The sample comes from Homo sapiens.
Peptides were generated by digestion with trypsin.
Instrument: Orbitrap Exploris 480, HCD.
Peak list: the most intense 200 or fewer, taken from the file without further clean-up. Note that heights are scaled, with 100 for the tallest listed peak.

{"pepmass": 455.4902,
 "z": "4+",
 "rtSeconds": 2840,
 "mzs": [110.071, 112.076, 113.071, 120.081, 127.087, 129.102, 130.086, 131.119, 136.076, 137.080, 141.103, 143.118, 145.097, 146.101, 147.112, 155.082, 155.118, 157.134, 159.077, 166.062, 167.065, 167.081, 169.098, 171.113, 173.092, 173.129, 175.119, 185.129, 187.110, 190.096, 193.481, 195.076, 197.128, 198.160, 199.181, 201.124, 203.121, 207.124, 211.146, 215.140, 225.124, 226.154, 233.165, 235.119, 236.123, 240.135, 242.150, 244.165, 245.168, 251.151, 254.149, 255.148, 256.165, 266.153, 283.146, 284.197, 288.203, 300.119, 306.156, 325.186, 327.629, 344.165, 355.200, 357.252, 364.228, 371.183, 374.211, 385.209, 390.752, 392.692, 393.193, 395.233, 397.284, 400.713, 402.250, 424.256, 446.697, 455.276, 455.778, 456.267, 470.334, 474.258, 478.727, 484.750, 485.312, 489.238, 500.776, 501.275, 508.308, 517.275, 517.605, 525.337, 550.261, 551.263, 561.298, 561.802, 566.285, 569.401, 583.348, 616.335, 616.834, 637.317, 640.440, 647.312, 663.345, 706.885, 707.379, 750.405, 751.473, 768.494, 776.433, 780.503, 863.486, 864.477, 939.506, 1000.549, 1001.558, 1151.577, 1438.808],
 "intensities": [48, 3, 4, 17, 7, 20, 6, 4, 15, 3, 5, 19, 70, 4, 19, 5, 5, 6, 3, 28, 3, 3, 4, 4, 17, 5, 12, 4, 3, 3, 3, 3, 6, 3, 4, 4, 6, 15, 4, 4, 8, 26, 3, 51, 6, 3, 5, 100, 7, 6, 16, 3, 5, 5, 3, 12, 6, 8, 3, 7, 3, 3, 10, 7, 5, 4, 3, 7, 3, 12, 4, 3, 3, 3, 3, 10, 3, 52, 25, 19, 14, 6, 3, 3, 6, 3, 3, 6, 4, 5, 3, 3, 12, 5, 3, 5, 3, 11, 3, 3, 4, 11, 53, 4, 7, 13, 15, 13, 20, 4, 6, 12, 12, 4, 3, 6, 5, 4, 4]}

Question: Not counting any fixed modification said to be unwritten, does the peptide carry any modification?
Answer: No, nothing to report.

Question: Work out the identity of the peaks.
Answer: 110.071 (imm. H); 129.102 (y1-H2O); 130.086 (y1-NH3); 136.076 (imm. Y); 137.080 (imm. Y 13C); 145.097 (a2); 146.101 (a2 13C); 147.112 (y1); 155.082 (b2-H2O); 173.092 (b2); 187.110 (y3 2+); 226.154 (y2-H2O); 242.150 (a3); 244.165 (y2); 245.168 (y2 13C); 300.119 (internal PSD); 306.156 (internal APH); 355.200 (y3-H2O); 474.258 (y4); 478.727 (b9 2+); 500.776 (y8 2+); 517.275 (y13 3+); 517.605 (y13 3+ 13C); 550.261 (internal PSDIH); 551.263 (internal PSDIH 13C); 637.317 (y5); 647.312 (internal PHPSDI); 663.345 (internal PSDIHL); 706.885 (y12 2+); 750.405 (y6); 863.486 (y7); 1000.549 (y8); 1001.558 (y8 13C)

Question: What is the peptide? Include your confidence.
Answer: TAPHPSDIHLLYTEPK
Conf.: 99%

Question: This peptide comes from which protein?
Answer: Aspartate--tRNA ligase, mitochondrial (DARS2, Q6PI48), residues 505 to 520.

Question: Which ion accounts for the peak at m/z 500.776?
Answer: For m/z 500.776, the assignment is y8 2+: the last 8 residues (HLLYTEPK), charge 2+.

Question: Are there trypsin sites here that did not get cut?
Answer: No.

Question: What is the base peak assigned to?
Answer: Ion y2 is the peak at m/z 244.165: the last 2 residues (PK), charge 1+.